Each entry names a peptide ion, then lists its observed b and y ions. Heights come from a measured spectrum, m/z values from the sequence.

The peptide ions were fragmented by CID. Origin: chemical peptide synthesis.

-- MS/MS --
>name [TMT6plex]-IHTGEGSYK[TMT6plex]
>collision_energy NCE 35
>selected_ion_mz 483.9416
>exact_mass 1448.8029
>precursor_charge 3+
    m/z (Th)    intensity   annotation
      188.64            1       y(1)++
      240.66            8       b(2)++
      270.17           15       y(2)++
      291.18           15       b(3)++
      313.69            9       y(3)++
      319.69           20       b(4)++
      342.20            5       y(4)++
      343.25           25        b(1)+
      376.28          100        y(1)+
      384.22           69       b(5)++
      406.72            7       y(5)++
      412.73           77       b(6)++
      435.23           12       y(6)++
      456.24           99       b(7)++
      480.31            2        b(2)+
      537.77           22       b(8)++
      539.34           98        y(2)+
      554.29           10       y(8)++
      581.36           18        b(3)+
      626.37           40        y(3)+
      638.38           31        b(4)+
      683.39           65        y(4)+
      767.42           10        b(5)+
      812.44           12        y(5)+
      824.45            5        b(6)+
      869.46            9        y(6)+
      911.48            3        b(7)+

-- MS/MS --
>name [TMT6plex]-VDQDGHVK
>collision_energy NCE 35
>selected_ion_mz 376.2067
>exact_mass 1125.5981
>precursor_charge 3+
    m/z (Th)    intensity   annotation
      147.11           11        y(1)+
      192.12            3       y(3)++
      220.63           36       y(4)++
      246.18           20        y(2)+
      278.15           13       y(5)++
      329.24           33        b(1)+
      342.18           43       y(6)++
      383.24            4        y(3)+
      399.69            7       y(7)++
      440.26           41        y(4)+
      441.22           78       b(6)++
      444.27          100        b(2)+
      490.75           32       b(7)++
      555.29           46        y(5)+
      572.32           18        b(3)+
      687.35           10        b(4)+
      744.37            2        b(5)+

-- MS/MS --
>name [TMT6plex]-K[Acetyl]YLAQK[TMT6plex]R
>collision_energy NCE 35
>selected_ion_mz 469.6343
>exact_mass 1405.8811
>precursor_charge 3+
    m/z (Th)    intensity   annotation
      175.12           36        y(1)+
      200.64            7       b(1)++
      266.69            6       y(2)++
      282.17            8       b(2)++
      330.72            9       y(3)++
      338.72            9       b(3)++
      366.24           18       y(4)++
      374.23            4       b(4)++
      400.28           24        b(1)+
      422.78            9       y(5)++
      438.26           40       b(5)++
      504.31           25       y(6)++
      532.38           10        y(2)+
      563.34           34        b(2)+
      616.89          100       b(6)++
      660.44            2        y(3)+
      676.42           20        b(3)+
      731.47            1        y(4)+
      747.46           11        b(4)+
      875.52            4        b(5)+
     1007.62            2        y(6)+

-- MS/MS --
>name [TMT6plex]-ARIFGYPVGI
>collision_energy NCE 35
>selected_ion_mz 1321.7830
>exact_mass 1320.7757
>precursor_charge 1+
    m/z (Th)    intensity   annotation
      457.31           21        b(2)+
      570.39            9        b(3)+
      717.46           18        b(4)+
      774.48           33        b(5)+
      937.55           67        b(6)+
     1021.58           21        y(9)+
     1034.60           15        b(7)+
     1133.67           33        b(8)+
     1190.69          100        b(9)+

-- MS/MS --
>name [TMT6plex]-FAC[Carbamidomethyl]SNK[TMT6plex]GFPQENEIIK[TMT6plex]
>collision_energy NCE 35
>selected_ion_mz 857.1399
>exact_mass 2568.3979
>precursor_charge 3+
    m/z (Th)    intensity   annotation
      376.28           22        y(1)+
      377.24           10        b(1)+
      448.28            5        b(2)+
      489.36           20        y(2)+
      583.82            9       b(6)++
      600.35           10       y(8)++
      602.44           17        y(3)+
      608.31            5        b(3)+
      612.33           21       b(7)++
      673.88            4       y(9)++
      685.87          100       b(8)++
      695.34            7        b(4)+
      702.39            1      y(10)++
      731.49           11        y(4)+
      734.39            4       b(9)++
      798.42           32      b(10)++
      809.38            6        b(5)+
      845.53           22        y(5)+
      862.95            7      b(11)++
      881.02            5      y(11)++
      919.97           11      b(12)++
      938.04            4      y(12)++
      974.57           13        y(6)+
      981.56            9      y(13)++
      984.49           44      b(13)++
     1041.03           16      b(14)++
     1061.57            6      y(14)++
     1097.09           11      y(15)++
     1097.57           26      b(15)++
     1102.63            4        y(7)+
     1166.64            3        b(6)+
     1199.68           61        y(8)+
     1223.66            5        b(7)+
     1346.75            3        y(9)+
     1370.73           20        b(8)+
     1403.77            5       y(10)+

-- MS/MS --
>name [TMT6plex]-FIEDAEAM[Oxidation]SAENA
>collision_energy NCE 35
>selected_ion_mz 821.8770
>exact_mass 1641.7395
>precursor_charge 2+
    m/z (Th)    intensity   annotation
      333.14            8        y(3)+
      377.24            5        b(1)+
      404.18            5        y(4)+
      490.32            8        b(2)+
      491.21           15        y(5)+
      619.37           19        b(3)+
      638.24           20        y(6)+
      709.28           25        y(7)+
      734.39           15        b(4)+
      805.43           33        b(5)+
      838.32            5        y(8)+
      909.36            4        y(9)+
      934.47           83        b(6)+
     1005.51           56        b(7)+
     1024.39            4       y(10)+
     1152.54          100        b(8)+
     1153.43           43       y(11)+
     1239.58           21        b(9)+
     1266.52            1       y(12)+
     1310.61           36       b(10)+
     1439.66           27       b(11)+

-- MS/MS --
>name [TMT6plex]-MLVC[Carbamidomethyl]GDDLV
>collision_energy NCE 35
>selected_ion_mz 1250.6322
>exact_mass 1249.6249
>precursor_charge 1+
    m/z (Th)    intensity   annotation
      361.21            4        b(1)+
      474.29           12        b(2)+
      573.36           20        b(3)+
      678.28            2        y(6)+
      733.39           11        b(4)+
      790.42            4        b(5)+
      890.43            1        y(8)+
      905.44           46        b(6)+
     1020.47          100        b(7)+
     1133.55           61        b(8)+

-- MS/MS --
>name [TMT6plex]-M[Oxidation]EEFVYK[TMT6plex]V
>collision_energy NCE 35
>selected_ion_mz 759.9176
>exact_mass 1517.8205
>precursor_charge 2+
    m/z (Th)    intensity   annotation
      377.21            9        b(1)+
      442.78           16       y(5)++
      475.34           23        y(2)+
      506.25           15        b(2)+
      507.30            2       y(6)++
      571.82            5       y(7)++
      635.29           20        b(3)+
      638.41           39        y(3)+
      701.38          100       b(7)++
      737.48           20        y(4)+
      782.36            9        b(4)+
      881.43           23        b(5)+
      884.54           41        y(5)+
     1013.59           33        y(6)+
     1044.49           10        b(6)+
     1142.63           24        y(7)+